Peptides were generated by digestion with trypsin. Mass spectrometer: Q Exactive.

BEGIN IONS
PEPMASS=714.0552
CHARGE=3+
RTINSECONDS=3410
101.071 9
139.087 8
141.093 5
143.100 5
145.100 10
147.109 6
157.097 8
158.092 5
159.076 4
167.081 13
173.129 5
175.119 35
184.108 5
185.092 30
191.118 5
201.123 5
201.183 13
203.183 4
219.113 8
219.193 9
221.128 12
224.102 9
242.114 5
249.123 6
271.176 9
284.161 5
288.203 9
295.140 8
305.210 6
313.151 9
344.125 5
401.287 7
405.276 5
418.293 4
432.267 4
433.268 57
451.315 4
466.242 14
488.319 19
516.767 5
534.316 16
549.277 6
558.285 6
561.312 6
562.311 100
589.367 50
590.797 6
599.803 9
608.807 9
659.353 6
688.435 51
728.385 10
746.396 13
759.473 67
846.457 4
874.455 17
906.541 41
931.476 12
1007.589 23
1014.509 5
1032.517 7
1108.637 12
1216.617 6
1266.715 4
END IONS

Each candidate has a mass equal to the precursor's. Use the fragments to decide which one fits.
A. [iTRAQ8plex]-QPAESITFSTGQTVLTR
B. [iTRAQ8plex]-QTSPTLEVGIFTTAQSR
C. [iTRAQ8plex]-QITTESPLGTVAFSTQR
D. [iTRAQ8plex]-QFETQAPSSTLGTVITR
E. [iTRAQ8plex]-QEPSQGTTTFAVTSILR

Candidate E.

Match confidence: 99%
Marked peaks:
Imm-Q	101.07
internal PS-CO	157.10
y1-NH3	158.09
internal GT	159.08
internal PS-H2O	167.08
internal VT-CO	173.13
y1	175.12
internal PS	185.09
internal FA-CO	191.12
internal VT	201.12
internal FA	219.11
internal TF-CO	221.13
internal TF	249.12
y2-NH3	271.18
y2	288.20
internal PSQ-H2O	295.14
cleaved tag	305.21
internal PSQ	313.15
y3	401.29
a1	405.28
b1	433.27
y4	488.32
a2	534.32
b2	562.31
y5	589.37
y6	688.44
b4-H2O	728.39
b4	746.40
y7	759.47
a5	846.46
b5	874.46
y8	906.54
b6	931.48
y9	1007.59
b7-H2O	1014.51
b7	1032.52
y10	1108.64
b9-H2O	1216.62
y12	1266.72